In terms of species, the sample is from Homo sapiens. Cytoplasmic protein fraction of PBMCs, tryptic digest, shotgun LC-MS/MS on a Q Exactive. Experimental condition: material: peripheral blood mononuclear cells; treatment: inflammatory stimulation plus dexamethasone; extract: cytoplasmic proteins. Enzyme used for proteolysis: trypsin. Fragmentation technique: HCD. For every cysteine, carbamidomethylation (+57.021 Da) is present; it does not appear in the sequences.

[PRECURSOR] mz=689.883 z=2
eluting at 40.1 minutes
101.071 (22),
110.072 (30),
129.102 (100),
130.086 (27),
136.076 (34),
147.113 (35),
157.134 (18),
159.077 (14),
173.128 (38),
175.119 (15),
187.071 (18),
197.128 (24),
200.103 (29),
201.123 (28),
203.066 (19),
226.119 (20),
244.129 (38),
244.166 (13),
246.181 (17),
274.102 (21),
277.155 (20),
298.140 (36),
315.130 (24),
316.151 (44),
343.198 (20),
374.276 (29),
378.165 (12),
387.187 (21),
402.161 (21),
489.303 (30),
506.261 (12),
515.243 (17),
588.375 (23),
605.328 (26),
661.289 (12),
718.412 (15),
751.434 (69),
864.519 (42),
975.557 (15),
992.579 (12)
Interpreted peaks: 147.113 [y1+ +K], 246.181 [y2+ +V], 374.276 [y3+ +K], 489.303 [y4+ +D], 588.375 [y5+ +V], 751.434 [y6+ +Y], 864.519 [y7+ +I], 992.579 [y8+ +Q], 201.123 [b2+ +LS], 316.151 [b3+ +D], 387.187 [b4+ +A], 515.243 [b5+ +Q], 129.102 [y1-H2O+], 130.086 [y1-NH3+], 975.557 [y8-NH3+], 298.140 [b3-H2O+], 173.128 [a2+], 159.077 [DA-CO internal], 187.071 [DA internal], 200.103 [AQ internal], 203.066 [SD internal], 244.129 [DK internal], 274.102 [SDA internal], 277.155 [IY internal], 315.130 [DAQ internal], 343.198 [VDK internal], 378.165 [YVD internal], 402.161 [SDAQ internal], 506.261 [YVDK internal], 101.071 [Q immonium], 136.076 [Y immonium]
Proposed peptide: LSDAQIYVDKVK (confidence 0.99)
Molecular formula: C62H103N15O20
Intensity explained: 84%
Bonds covered: 10 of 11
Source protein: Interferon-induced protein with tetratricopeptide repeats 3 (IFIT3, O14879)
Species: Homo sapiens
Observed mass: 1377.751 Da
Residues whose order the peaks leave open: L1-S2